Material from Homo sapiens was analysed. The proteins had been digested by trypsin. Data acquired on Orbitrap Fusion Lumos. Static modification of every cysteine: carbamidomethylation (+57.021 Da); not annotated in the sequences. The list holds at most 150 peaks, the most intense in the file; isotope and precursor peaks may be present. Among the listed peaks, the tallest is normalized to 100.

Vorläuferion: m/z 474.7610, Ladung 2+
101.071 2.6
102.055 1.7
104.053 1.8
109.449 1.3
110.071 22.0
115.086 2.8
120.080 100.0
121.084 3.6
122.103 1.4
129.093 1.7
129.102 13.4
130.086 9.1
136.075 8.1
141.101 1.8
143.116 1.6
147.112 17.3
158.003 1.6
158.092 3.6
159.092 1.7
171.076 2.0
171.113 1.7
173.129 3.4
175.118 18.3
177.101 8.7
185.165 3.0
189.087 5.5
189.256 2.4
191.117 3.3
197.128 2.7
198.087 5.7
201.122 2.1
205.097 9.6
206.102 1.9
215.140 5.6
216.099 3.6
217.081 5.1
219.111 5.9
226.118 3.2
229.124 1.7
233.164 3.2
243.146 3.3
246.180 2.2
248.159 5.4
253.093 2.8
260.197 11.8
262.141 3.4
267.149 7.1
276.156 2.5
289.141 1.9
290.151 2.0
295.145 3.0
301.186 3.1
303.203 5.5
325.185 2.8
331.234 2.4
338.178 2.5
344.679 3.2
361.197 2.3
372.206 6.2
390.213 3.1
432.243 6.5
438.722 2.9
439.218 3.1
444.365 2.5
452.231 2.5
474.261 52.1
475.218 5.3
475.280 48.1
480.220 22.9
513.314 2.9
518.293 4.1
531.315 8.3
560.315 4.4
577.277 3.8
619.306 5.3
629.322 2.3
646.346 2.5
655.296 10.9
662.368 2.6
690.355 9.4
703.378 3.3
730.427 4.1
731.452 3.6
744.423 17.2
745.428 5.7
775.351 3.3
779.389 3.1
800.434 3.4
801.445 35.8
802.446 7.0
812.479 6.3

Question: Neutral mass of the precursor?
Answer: In daltons, 947.507, from (m/z − 1.00728) × 2.

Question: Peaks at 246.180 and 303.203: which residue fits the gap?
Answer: A residue mass of 57.021, that of glycine (G), matches the observed gap of 57.023.

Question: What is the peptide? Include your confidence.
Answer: FGGGVVEGVK
Certainty: 0.99

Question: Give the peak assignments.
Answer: {"147.112": "y1", "246.180": "y2", "303.203": "y3", "432.243": "y4", "531.315": "y5", "744.423": "y8", "801.445": "y9", "205.097": "b2", "129.102": "y1-H2O", "130.086": "y1-NH3", "177.101": "a2", "102.055": "immonium E", "120.080": "immonium F", "121.084": "immonium F+i", "206.102": "b2+i", "745.428": "y8+i", "802.446": "y9+i"}